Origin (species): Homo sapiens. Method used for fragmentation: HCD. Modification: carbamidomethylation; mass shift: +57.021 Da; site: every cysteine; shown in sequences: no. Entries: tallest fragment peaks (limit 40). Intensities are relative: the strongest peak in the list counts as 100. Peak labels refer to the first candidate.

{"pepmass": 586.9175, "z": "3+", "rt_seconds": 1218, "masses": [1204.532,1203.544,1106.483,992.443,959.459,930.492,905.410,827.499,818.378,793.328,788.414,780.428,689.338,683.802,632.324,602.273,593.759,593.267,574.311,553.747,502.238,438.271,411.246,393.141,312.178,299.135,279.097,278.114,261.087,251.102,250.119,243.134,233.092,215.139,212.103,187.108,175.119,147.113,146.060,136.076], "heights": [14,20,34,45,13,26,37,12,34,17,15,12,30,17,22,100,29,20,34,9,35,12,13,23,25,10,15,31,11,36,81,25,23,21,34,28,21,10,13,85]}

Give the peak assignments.
175.119  y1+ +R
312.178  y2+ +H
411.246  y3+ +V
574.311  y4+ +Y
689.338  y5+ +D
818.378  y6+ +E
905.410  y7+ +S
992.443  y8+ +S
1106.483  y9+ +N
553.747  y9++
1203.544  y10+ +P
602.273  y10++
683.802  y11++ +Y
278.114  b2+ +NY
393.141  b3+ +D
593.267  y10-H2O++
593.759  y10-NH3++
261.087  b2-NH3+
250.119  a2+
212.103  int PN
251.102  int YD-CO
279.097  int YD
299.135  int PNS
136.076  Y immonium

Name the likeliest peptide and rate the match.
NYDYPNSSEDYVHR (confident, 99%)

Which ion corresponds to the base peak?
m/z 602.273 is due to y10++, that is, the last 10 residues (PNSSEDYVHR), charge 2+.

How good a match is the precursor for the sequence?
Referenced to the computed m/z of 586.9167, the error is +1.4 ppm.